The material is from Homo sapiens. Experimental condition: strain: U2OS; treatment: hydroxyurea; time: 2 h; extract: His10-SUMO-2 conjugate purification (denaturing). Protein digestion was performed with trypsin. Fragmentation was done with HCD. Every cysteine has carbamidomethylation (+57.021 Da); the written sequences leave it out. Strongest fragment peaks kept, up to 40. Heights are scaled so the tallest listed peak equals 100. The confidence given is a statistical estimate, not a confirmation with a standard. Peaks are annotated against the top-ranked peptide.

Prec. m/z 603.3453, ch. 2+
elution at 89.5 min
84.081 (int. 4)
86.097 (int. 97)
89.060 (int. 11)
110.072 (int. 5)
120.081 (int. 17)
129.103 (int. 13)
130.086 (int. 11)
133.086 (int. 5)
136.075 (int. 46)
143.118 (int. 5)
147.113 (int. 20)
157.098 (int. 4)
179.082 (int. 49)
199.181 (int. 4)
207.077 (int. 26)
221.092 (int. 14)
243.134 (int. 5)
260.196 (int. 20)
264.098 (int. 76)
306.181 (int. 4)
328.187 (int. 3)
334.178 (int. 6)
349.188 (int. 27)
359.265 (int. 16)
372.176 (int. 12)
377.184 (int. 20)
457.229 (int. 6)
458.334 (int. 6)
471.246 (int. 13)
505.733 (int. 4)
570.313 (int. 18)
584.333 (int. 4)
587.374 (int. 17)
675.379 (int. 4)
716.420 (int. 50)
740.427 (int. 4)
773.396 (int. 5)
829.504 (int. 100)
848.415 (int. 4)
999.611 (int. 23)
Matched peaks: 147.113 (y1 +K), 260.196 (y2 +I), 359.265 (y3 +V), 458.334 (y4 +V), 587.374 (y5 +E), 716.420 (y6 +E), 829.504 (y7 +I), 999.611 (y9 +GI), 207.077 (b1 +(carb)-Y), 264.098 (b2 +G), 377.184 (b3 +I), 129.103 (y1-18), 130.086 (y1-17), 179.082 (a1), 349.188 (a3), 243.134 (internal IE), 328.187 (internal EVV), 372.176 (internal IEE), 457.229 (internal EEVV), 471.246 (internal IEEV), 84.081 (immonium K-17), 86.097 (immonium L/I), 136.075 (immonium Y)
Best hit: (carb)-YGIIEEVVIK (near certain, 99%)
Calculated mass: 1204.6703 Da
Error: +4.7 ppm
Precursor neutral mass: 1204.676 Da
Order not fixed by the main ion series: none